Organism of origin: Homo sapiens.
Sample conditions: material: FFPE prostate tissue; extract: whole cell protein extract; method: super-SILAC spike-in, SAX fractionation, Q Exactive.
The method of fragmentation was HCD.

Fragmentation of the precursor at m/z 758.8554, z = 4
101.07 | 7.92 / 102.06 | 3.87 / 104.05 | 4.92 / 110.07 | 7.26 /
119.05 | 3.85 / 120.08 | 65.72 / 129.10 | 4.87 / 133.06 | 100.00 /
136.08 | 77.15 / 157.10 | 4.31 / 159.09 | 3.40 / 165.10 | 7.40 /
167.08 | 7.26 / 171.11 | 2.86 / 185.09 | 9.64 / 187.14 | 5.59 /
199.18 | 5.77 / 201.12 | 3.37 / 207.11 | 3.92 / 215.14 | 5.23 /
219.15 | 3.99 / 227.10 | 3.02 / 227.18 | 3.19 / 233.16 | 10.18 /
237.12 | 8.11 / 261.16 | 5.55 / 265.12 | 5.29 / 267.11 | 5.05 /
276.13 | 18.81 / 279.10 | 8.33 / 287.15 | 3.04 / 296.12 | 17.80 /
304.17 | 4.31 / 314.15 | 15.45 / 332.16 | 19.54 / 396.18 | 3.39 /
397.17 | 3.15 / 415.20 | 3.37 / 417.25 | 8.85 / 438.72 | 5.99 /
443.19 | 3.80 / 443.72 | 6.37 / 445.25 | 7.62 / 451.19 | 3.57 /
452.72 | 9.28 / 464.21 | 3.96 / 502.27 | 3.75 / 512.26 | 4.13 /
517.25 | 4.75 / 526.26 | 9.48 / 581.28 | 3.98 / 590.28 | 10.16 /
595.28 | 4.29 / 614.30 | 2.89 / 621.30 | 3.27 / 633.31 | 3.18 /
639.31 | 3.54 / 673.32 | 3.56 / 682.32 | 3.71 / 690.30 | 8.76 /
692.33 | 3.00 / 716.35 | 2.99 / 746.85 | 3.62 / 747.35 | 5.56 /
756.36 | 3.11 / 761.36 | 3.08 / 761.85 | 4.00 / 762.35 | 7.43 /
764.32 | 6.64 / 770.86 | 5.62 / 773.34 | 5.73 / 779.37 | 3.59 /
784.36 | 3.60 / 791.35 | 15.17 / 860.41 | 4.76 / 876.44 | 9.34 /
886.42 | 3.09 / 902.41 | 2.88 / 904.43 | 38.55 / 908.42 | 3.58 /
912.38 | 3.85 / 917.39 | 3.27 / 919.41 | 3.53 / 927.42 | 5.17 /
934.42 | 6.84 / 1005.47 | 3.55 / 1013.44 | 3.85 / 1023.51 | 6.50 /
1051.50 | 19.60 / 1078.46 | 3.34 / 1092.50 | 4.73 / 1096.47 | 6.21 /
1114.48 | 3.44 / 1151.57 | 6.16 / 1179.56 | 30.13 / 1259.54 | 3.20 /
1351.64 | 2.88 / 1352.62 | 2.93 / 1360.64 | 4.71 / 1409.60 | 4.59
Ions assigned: [(133.06, "y1 +N"), (296.12, "y2 +Y"), (397.17, "y3 +T"), (764.32, "y6 +HET"), (934.42, "y8 +GI"), (1005.47, "y9 +A"), (1092.50, "y10 +S"), (1409.60, "y13 +GME"), (761.85, "y14++ +I"), (927.42, "y17++ +PSF"), (464.21, "b3 +FRC(+57.02)"), (690.30, "b5 +PE"), (791.35, "b6 +T"), (396.18, "b6++"), (904.43, "b7 +L"), (452.72, "b7++"), (1051.50, "b8 +F"), (526.26, "b8++"), (1179.56, "b9 +Q"), (590.28, "b9++"), (682.32, "b11++ +PS"), (279.10, "y2-NH3"), (917.39, "y8-NH3"), (287.15, "b2-NH3"), (773.34, "b6-H2O"), (886.42, "b7-H2O"), (443.72, "b7-H2O++"), (517.25, "b8-H2O++"), (581.28, "b9-H2O++"), (673.32, "b11-H2O++"), (746.85, "b12-H2O++"), (747.35, "b12-NH3++"), (1360.64, "b24-NH3++"), (876.44, "a7"), (1023.51, "a8"), (1151.57, "a9"), (157.10, "internal PS-CO"), (167.08, "internal PS-H2O"), (171.11, "internal IG"), (185.09, "internal PS"), (187.14, "internal TL-CO"), (215.14, "internal TL"), (227.10, "internal PE"), (233.16, "internal LF-CO"), (237.12, "internal TY-CO"), (261.16, "internal LF"), (265.12, "internal TY"), (267.11, "internal HE"), (276.13, "internal FQ"), (314.15, "internal PSF-H2O"), (332.16, "internal PSF"), (445.25, "internal PSFI"), (502.27, "internal PSFIG"), (633.31, "internal PSFIGM"), (101.07, "imm. Q"), (102.06, "imm. E"), (104.05, "imm. M"), (110.07, "imm. H"), (120.08, "imm. F"), (136.08, "imm. Y")]
Rank 1: FRC(+57.02)PETLFQPSFIGMESAGIHETTYN
Confidence: confident
Mods: carbamidomethylation on C3; Theoretical neutral mass: 3031.3844 Da; Error: +2.7 ppm; Intensity explained: 81%; Cleavages seen: 16 of 25; Precursor neutral mass: 3031.392 Da; Order taken from the database: F1-C3, P4-E5, P10-S11, G14-E16, G19-I20, H21-T23